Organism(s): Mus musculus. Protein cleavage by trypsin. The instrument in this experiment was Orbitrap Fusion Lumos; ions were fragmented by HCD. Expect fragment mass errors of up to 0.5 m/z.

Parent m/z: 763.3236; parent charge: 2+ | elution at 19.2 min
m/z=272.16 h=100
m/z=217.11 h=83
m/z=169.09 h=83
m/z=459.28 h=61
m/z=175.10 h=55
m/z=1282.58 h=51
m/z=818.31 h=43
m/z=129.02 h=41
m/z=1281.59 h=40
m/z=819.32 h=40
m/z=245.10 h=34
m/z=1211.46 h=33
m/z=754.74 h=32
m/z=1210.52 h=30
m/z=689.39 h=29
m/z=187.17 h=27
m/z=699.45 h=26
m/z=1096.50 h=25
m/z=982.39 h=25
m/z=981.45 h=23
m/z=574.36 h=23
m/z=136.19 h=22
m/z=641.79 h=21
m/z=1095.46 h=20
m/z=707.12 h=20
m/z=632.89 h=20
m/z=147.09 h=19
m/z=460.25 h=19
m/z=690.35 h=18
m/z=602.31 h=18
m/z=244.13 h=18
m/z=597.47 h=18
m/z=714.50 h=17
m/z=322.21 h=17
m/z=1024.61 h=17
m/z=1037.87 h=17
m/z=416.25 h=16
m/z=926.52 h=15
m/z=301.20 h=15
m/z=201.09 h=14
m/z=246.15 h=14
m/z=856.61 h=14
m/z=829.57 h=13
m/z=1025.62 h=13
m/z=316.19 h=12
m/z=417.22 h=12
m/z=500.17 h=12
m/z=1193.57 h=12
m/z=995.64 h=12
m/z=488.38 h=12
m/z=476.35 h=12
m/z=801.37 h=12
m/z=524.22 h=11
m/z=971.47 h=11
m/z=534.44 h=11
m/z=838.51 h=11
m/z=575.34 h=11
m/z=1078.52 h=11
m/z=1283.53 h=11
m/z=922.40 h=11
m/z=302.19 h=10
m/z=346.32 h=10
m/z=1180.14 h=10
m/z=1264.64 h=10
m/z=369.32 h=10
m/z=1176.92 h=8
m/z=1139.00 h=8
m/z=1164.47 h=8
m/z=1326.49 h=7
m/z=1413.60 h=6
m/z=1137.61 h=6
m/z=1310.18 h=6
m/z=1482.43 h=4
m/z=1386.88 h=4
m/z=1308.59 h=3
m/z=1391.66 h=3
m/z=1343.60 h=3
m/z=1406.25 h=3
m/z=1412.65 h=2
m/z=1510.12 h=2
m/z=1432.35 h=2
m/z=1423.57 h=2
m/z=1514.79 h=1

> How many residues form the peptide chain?
12 amino acid residues.

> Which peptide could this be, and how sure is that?
LMADNYEDDHFR
Match probability: 0.99

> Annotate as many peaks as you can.
a2 at 217.11, y3 at 459.28, y1 at 175.10, y6 at 818.31, y10 at 1281.59, b2 at 245.10, parent-H2O++ at 754.74, y9 at 1210.52, y5 at 689.39, y7 at 981.45, y4 at 574.36, Y immonium at 136.19, y8 at 1095.46, y3 isotope at 460.25, y2 at 322.21, b3 at 316.19, y6-NH3 at 801.37, y4 isotope at 575.34, y11 at 1412.65

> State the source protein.
ELKS/Rab6-interacting/CAST family member 1 (Erc1, Q99MI1), residues 986 to 997.

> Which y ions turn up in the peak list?
y1, y2, y3, y4, y5, y6, y7, y8, y9, y10 and y11.

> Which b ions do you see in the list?
b2 and b3.

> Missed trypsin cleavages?
None.